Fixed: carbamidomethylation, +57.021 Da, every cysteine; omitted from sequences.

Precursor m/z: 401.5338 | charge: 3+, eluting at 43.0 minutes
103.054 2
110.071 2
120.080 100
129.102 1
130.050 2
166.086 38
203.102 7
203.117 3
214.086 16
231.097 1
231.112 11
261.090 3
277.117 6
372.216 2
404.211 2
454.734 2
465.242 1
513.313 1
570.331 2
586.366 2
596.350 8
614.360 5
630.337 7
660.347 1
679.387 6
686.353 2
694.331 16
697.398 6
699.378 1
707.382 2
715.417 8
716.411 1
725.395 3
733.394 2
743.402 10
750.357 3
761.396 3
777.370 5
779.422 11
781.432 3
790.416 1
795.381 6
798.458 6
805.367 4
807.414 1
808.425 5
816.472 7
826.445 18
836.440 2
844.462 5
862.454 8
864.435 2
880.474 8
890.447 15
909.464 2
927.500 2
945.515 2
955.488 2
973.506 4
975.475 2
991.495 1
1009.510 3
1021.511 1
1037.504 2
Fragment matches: 166.086 y1, 694.331 b5, 807.414 b6, 404.211 b6^2+, 454.734 b7^2+, 1037.504 b8, 277.117 y2-H2O, 231.112 b2-CH4SO, 203.102 b3-H2O^2+, 630.337 b5-CH4SO, 844.462 b7-CH4SO, 890.447 b7-H2O, 973.506 b8-CH4SO, 779.422 a6, 1009.510 a8, 231.097 int(TE), 513.313 int(KRDL), 120.080 immonium F
Top hit: FM[Oxidation]KRDLTEF
Estimated confidence: good, 95%
Alternatives: none close
Mods: oxidation on M2
Formula: C54H83N13O16S
Monoisotopic mass: 1201.5801 Da
Mass error: -0.5 ppm
Explained intensity: 55%
Backbone bonds with an ion: 4 of 8
Order taken from the database: F1-D5

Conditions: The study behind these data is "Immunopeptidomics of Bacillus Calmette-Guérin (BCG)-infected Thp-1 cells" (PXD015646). Experimental condition: organism: Homo sapiens infected with Mycobacterium bovis BCG; strain: THP-1; material: macrophage-like cells (PMA-differentiated); treatment: infection with BCG-GFP; extract: HLA class I-bound peptides (W6/32 immunoprecipitation); fraction: pooled even HPLC fractions. Peptides analyzed as is, no protease digest. MS/MS acquired on Orbitrap Fusion Lumos.